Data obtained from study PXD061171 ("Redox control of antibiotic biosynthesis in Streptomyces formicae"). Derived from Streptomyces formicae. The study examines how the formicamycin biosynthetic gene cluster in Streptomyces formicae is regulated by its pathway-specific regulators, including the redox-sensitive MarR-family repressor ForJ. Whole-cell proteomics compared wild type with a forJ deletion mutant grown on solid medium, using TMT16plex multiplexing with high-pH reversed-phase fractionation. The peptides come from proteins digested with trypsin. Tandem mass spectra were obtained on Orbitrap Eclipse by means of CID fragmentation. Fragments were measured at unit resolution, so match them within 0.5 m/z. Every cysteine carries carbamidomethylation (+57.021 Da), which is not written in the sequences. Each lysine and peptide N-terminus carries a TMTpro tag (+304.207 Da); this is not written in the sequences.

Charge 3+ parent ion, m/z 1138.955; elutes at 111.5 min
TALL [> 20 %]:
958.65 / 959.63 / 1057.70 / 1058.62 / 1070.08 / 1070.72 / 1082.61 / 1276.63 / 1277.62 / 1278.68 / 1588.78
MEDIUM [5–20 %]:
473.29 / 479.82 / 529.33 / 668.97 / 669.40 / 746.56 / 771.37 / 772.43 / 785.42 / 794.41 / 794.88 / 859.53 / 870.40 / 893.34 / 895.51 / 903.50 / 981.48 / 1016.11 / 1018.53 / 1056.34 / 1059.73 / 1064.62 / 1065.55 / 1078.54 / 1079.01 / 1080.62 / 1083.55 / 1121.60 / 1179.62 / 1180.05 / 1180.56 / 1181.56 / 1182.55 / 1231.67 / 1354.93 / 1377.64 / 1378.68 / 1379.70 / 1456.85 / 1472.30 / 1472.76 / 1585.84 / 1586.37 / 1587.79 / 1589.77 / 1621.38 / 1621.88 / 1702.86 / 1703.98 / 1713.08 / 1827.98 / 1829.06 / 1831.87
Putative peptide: VASLALVVPTVTGAEDPLTPEFMAEVGGLAR (confident)
Molecular formula: C147[13C]7H253N35[15N]2O47S | Calculated mass: 3413.8441 Da | Explained intensity: 63% | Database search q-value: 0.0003 | Source protein: Alpha/beta hydrolase fold (KY5_7104, A0A291QKM5) | Location: 115-145 | Precursor neutral mass: 3413.843 Da
Assigned peaks: y5 (473.29); b7(2+) (479.82); b8(2+) (529.33); b5 (746.56); y8 (772.43); y15-18(2+) (785.42); y15(2+) (794.88); b6 (859.53); y9 (903.50); b7 (958.65); b7 iso1 (959.63); b8 (1057.70); b8 iso1 (1058.62); b19(2+) (1070.08); y21(2+) (1080.62); y11 (1179.62); y23(2+) (1180.05); y12 (1276.63); y12 iso1 (1277.62); b11 (1354.93); y13 (1377.64); y14-18 (1472.76); b29(2+) (1585.84); y15 (1587.79); y16 (1702.86); y16 iso1 (1703.98); b15 (1713.08); b16 (1827.98); b16 iso1 (1829.06); y17 (1831.87)